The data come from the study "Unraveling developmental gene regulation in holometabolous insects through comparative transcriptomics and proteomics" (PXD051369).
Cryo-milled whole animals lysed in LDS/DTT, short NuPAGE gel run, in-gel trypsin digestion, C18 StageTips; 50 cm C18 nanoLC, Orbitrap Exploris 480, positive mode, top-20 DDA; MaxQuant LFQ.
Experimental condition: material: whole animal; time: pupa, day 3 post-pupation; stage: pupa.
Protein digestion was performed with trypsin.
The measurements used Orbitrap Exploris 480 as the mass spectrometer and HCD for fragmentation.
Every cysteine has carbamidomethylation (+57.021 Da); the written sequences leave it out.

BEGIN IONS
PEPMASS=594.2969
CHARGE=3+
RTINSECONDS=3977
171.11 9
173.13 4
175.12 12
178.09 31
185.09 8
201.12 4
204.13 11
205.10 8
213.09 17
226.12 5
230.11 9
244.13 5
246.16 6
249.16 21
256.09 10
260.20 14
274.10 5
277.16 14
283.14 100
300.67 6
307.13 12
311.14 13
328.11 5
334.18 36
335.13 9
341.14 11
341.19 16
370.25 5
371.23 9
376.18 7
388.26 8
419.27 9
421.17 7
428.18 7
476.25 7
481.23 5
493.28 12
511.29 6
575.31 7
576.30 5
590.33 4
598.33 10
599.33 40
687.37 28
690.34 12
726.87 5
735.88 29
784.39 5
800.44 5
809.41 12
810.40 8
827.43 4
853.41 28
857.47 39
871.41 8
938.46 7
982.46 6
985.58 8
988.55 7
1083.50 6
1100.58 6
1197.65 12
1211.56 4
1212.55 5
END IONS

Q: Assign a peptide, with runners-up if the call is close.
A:
- YFGTDPDKGLSPDQIK	secure, 99%

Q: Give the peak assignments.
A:
a2	283.14
y11^2	599.33
y8	857.47
y14^2	735.88
y6	687.37
internal DP	213.09
y2	260.20
b2	311.14
y11	1197.65
y15^2	809.41
y9^2	493.28
internal PDQ	341.14
internal GTD-H2O	256.09
y3-NH3	371.23
internal GL	171.11
internal FG	205.10
y9	985.58
y3	388.26
internal SP	185.09
internal SPDQ	428.18
internal FGTD	421.17
internal PDKGL	511.29
y5^2	300.67
y3-H2O	370.25
internal DPD	328.11
internal GTD	274.10
internal DK	244.13
y14-H2O^2	726.87
y11-H2O^2	590.33
internal LS	201.12
internal LS-CO	173.13